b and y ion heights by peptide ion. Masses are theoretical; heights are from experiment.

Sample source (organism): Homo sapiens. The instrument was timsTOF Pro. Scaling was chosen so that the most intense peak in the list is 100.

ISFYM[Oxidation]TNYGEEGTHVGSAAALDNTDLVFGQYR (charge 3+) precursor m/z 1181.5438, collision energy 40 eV
338.182 89 [y2]
466.241 23 [y3]
523.262 43 [y4]
658.291 52 [b5]
670.331 97 [y5]
756.378 57 [y13^2]
759.338 54 [b6]
769.399 47 [y6]
823.843 100 [b14^2]
873.377 60 [b15^2]
882.483 87 [y7]
948.976 52 [y18^2]
980.923 12 [b18^2]
997.510 43 [y8]
1016.441 74 [b19^2]
1017.506 72 [y19^2]
1051.960 11 [b20^2]
1096.540 71 [y21^2]
1098.558 13 [y9]
1108.502 86 [b21^2]
1212.601 48 [y10]
1222.509 49 [b10]
1225.583 57 [y23^2]
1254.094 54 [y24^2]
1327.628 52 [y11]
1335.625 46 [y25^2]
1387.616 72 [b26^2]
1392.647 51 [y26^2]
1437.150 42 [b27^2]
1440.712 49 [y12]
1510.685 25 [b28^2]
1511.749 42 [y13]
1684.756 76 [b31^2]

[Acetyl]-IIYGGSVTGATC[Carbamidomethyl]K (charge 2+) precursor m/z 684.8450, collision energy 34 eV
269.186 73 [b2]
307.143 40 [y2]
408.191 45 [y3]
432.249 18 [b3]
479.228 45 [y4]
536.250 100 [y5]
633.324 32 [b6]
637.297 50 [y6]
736.366 46 [y7]
823.398 21 [y8]
833.440 25 [b8]
880.419 26 [y9]
937.441 11 [y10]
1100.504 63 [y11]
1213.588 21 [y12]

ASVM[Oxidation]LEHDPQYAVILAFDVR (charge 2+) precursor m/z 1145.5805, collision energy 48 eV
274.187 100 [y2]
405.180 16 [b4]
518.264 39 [b5]
536.283 99 [y4]
607.320 83 [y5]
647.307 69 [b6]
720.404 46 [y6]
784.366 63 [b7]
833.488 66 [y7]
899.393 90 [b8]
932.556 14 [y8]
996.445 77 [b9]
1358.604 81 [b12]
1391.768 39 [y12]
1457.673 19 [b13]

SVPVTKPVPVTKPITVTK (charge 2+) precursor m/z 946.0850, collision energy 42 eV
284.160 57 [b3]
383.229 100 [b4]
448.277 13 [y4]
484.277 82 [b5]
612.372 12 [b6]
658.413 56 [y6]
786.508 41 [y7]
808.493 49 [b8]
887.556 13 [y8]
1083.677 51 [y10]
1279.798 99 [y12]

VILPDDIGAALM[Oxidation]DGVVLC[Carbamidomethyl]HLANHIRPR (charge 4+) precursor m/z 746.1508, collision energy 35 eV
272.172 63 [y2]
326.244 22 [b3]
488.794 62 [y8^2]
557.323 66 [y9^2]
637.338 89 [y10^2]
693.880 100 [y11^2]
743.415 66 [y12^2]
792.949 45 [y13^2]
821.460 26 [y14^2]
878.973 37 [y15^2]
894.493 10 [b9]
952.491 72 [y16^2]
965.530 98 [b10]
1009.033 72 [y17^2]
1044.551 60 [y18^2]
1078.614 45 [b11]
1080.070 80 [y19^2]
1108.581 19 [y20^2]
1113.639 24 [y9]

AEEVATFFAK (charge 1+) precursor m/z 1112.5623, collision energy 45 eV
330.130 58 [b3]
365.218 70 [y3]
429.198 20 [b4]
512.287 100 [y4]
613.334 62 [y5]
684.372 70 [y6]
748.351 90 [b7]
783.440 62 [y7]
895.420 48 [b8]
912.483 17 [y8]
966.457 65 [b9]

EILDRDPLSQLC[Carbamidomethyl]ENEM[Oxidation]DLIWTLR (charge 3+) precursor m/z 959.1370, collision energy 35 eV
389.251 100 [y3]
471.245 57 [b4]
575.330 68 [y4]
596.805 9 [y9^2]
627.346 21 [b5]
640.846 48 [b11^2]
688.414 43 [y5]
742.373 49 [b6]
801.498 61 [y6]
906.925 59 [b15^2]
916.525 26 [y7]
918.935 60 [y14^2]
952.510 39 [b8]
962.451 32 [y15^2]
1037.956 78 [b17^2]
1039.542 47 [b9]
1063.560 29 [y8]
1067.519 10 [y17^2]
1151.041 54 [b19^2]
1167.600 22 [b10]
1192.603 34 [y9]
1306.646 40 [y10]

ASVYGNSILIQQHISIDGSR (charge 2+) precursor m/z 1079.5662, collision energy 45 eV
319.172 100 [y3]
547.283 55 [y5]
592.273 35 [b6]
634.315 52 [y6]
679.305 28 [b7]
747.400 44 [y7]
792.389 43 [b8]
884.458 56 [y8]
1012.517 72 [y9]
1018.557 24 [b10]
1140.576 62 [y10]
1253.660 24 [y11]
1366.744 22 [y12]
1524.817 25 [b14]

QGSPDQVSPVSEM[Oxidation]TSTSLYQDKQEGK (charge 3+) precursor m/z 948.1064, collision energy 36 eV
204.134 100 [y2]
273.119 79 [b3]
485.199 63 [b5]
554.785 68 [y9^2]
589.330 54 [y5]
613.258 24 [b6]
704.357 30 [y6]
712.326 49 [b7]
799.358 53 [b8]
816.383 52 [y14^2]
995.479 31 [y8]
1022.481 95 [y18^2]
1065.997 66 [y19^2]
1108.563 37 [y9]
1115.531 62 [y20^2]
1285.600 47 [y23^2]
1296.643 19 [y11]
1357.627 9 [y25^2]

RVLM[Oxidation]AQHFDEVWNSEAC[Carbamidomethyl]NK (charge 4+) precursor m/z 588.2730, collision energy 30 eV
261.156 14 [y2]
369.261 55 [b3]
421.186 73 [y3]
426.729 41 [b7^2]
492.223 48 [y4]
500.263 17 [b8^2]
516.296 8 [b4]
557.777 100 [b9^2]
621.266 37 [y5]
622.298 86 [b10^2]
671.832 63 [b11^2]
708.298 31 [y6]
715.392 51 [b6]
822.341 35 [y7]
1008.420 33 [y8]
1243.589 8 [b10]

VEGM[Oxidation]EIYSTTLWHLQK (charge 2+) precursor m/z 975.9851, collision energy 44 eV
229.118 16 [b2]
275.171 3 [y2]
286.140 20 [b3]
388.255 21 [y3]
433.175 6 [b4]
525.314 100 [y4]
562.218 47 [b5]
675.302 44 [b6]
711.394 41 [y5]
824.478 15 [y6]
838.365 21 [b7]
925.397 13 [b8]
925.525 24 [y7]
1026.445 12 [b9]
1026.573 28 [y8]
1113.605 30 [y9]
1127.493 6 [b10]
1240.577 19 [b11]
1276.668 18 [y10]
1389.753 8 [y11]
1518.795 11 [y12]